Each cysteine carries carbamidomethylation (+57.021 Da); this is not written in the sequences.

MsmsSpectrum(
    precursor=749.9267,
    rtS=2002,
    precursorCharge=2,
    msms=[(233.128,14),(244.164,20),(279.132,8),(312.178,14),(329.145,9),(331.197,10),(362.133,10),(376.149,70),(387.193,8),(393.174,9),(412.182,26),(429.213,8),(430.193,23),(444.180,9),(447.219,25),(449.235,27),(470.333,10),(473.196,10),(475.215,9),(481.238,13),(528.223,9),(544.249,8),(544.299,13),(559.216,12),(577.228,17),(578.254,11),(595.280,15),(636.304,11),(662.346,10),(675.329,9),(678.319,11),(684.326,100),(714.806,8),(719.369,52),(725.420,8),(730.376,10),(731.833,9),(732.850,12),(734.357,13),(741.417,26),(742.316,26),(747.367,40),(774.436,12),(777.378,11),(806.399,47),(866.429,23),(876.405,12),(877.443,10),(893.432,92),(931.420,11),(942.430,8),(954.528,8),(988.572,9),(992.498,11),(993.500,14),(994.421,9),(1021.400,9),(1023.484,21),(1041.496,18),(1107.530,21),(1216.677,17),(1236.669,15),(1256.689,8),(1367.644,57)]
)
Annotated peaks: no ion series assigned
Best match: not identified
Precursor neutral mass: 1497.839 Da

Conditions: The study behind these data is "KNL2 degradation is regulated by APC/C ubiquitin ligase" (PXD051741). The sample was prepared from Arabidopsis thaliana. The sample: extract: IgG bead affinity purification, in-gel tryptic digest. The proteins were cleaved with trypsin. The data come from maXis.